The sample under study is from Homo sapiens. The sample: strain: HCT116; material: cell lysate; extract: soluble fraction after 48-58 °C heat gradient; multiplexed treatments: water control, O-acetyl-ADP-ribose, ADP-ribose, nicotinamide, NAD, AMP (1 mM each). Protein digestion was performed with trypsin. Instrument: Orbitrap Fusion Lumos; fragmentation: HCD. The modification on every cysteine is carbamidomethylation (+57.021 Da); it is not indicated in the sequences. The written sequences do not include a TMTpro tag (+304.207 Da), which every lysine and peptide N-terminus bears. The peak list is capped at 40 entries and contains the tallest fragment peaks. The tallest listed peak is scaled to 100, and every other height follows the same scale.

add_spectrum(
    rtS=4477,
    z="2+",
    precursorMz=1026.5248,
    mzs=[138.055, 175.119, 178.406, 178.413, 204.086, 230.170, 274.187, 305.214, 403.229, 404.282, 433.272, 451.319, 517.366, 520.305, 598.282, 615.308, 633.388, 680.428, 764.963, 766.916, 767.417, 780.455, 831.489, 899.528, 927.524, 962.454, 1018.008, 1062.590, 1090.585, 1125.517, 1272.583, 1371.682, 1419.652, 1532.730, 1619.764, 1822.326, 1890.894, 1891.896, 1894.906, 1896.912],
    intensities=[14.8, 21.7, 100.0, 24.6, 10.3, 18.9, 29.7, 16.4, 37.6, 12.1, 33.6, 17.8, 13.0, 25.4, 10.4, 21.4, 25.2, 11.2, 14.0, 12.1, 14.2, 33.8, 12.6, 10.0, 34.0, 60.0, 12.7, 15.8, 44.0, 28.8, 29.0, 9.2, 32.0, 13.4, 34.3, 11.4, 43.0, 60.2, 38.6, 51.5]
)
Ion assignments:
* 175.12 = y_1 +R
* 274.19 = y_2 +V
* 403.23 = y_3 +E
* 615.31 = y_5 +PD
* 962.45 = y_8 +PSY
* 1125.52 = y_9 +Y
* 1272.58 = y_10 +F
* 1419.65 = y_11 +F
* 1532.73 = y_12 +L
* 1619.76 = y_13 +S
* 433.27 = b_1 +Q
* 520.31 = b_2 +S
* 633.39 = b_3 +L
* 780.46 = b_4 +F
* 927.52 = b_5 +F
* 1090.59 = b_6 +Y
* 598.28 = y_5-NH3
* 899.53 = a_5
* 1062.59 = a_6
* 1018.01 = precursor-NH3 2+
* 305.21 = whole tag
Possible peptides:
#1 QSLFFYPSYPDEVR	0.99
Formula: C91[13C]7H139N19[15N]2O27
Calculated mass: 2051.0325 Da
Mass error: +1.2 ppm
Bonds covered: 10 of 13
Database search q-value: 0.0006
Protein: Arylsulfatase A (ARSA, P15289)
Species: Homo sapiens
Order not shown by the fragments: P7-Y9, P10-D11